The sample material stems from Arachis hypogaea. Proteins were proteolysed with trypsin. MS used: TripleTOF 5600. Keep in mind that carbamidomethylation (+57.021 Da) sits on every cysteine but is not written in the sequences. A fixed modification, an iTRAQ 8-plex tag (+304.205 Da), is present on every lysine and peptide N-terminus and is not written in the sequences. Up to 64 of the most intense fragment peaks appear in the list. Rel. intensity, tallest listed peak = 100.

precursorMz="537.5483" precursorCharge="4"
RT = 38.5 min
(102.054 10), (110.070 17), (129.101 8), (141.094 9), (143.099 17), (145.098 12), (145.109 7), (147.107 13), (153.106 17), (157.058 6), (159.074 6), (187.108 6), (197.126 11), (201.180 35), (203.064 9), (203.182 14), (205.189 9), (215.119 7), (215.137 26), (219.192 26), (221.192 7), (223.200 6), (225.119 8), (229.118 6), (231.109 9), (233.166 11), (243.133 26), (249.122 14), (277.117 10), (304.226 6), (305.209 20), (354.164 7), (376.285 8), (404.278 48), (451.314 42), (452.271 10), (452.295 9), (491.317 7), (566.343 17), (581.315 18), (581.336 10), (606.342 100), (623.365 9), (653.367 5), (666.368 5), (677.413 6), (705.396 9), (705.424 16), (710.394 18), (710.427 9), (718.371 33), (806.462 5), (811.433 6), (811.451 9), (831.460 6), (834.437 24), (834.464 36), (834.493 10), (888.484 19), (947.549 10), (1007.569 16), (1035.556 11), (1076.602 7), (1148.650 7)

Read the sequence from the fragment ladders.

The precursor is at m/z 537.5483, its charge is 4+, and its neutral mass is 2146.164 Da.

y fragments, read from the C-terminus, starting with one water and one proton (19.018):
y1 451.314: +432.296 = K(+304.21)
y2 566.343: +115.029 = D
y3 653.367: +87.024 = S
y4 710.394: +57.027 = G
y5 811.451: +101.057 = T
Delta (MH+ - last y): 1335.72 = an unresolved gap

The b series goes from the N-terminus, and its starting value is a proton (1.007):
b1 404.278: +403.271 = V with the terminal +304.21
b2 491.317: +87.039 = S
b3 606.342: +115.025 = D
b4 705.396: +99.054 = V

Between the cleavages of b 705.396 and y 811.451, by the precursor mass: 631.33 = an unresolved gap

What the steps support is VSDV{631.33}TGSDK; they leave the rest open.

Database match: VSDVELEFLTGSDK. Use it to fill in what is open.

The gap of 631.33 is ELEFL, calculated 631.322.
Total: 2146.162 Da calculated, 2146.164 Da from the precursor.

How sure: 99%
Ions assigned:
mz,ion
451.314,y1
566.343,y2
653.367,y3
710.394,y4
811.451,y5
404.278,b1
491.317,b2
606.342,b3
705.396,b4
834.464,b5
947.549,b6
376.285,a1
677.413,a4
102.054,imm(E)
305.209,cleaved tag